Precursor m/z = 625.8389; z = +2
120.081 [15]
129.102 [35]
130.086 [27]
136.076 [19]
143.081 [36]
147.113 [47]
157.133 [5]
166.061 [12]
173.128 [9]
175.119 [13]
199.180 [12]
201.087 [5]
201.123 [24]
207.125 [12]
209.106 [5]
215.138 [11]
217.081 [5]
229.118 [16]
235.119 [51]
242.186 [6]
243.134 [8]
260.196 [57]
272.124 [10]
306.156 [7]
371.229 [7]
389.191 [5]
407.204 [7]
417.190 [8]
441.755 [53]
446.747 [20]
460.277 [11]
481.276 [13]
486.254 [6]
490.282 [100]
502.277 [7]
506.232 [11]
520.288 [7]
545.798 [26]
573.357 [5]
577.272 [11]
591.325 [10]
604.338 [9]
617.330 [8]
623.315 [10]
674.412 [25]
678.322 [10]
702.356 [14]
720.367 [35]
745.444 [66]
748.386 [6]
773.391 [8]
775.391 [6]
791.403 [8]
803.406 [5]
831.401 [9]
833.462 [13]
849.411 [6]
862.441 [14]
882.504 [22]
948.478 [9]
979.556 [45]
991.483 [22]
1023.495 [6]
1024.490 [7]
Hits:
  [Carbamyl]-VEPHATIAEIK, probability 0.99
Theoretical neutral mass: 1249.6667 Da; Precursor mass error: -2.7 ppm; Backbone bonds with an ion: 10 of 10; Source protein: Very-long-chain enoyl-CoA reductase (TECR, Q9NZ01); Residues: 23-33; Taxon: Homo sapiens
Matched peaks:
ion	m/z
y1-H2O	129.102
y1-NH3	130.086
b1	143.081
y1	147.113
internal AE	201.087
internal PH-CO	207.125
internal TI	215.138
internal PH	235.119
y2-H2O	242.186
internal EI	243.134
y2	260.196
b2	272.124
internal PHA	306.156
y3-H2O	371.229
internal PHAT	407.204
y8++	441.755
y4	460.277
y9-H2O++	481.276
y9++	490.282
b4	506.232
internal PHATI	520.288
y10-H2O++	545.798
y5	573.357
b5	577.272
internal PHATIA	591.325
prec-NH3++	617.330
y6	674.412
b6	678.322
y7	745.444
b7-H2O	773.391
b7	791.403
b8	862.441
y8	882.504
y9	979.556
b9	991.483

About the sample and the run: The biological material was derived from Homo sapiens. The sample: run type: fraction series; strain: HEK293; material: cells; dose: 250 µg peptide; fraction: 02. The digesting enzyme was trypsin. Acquired with HCD fragmentation.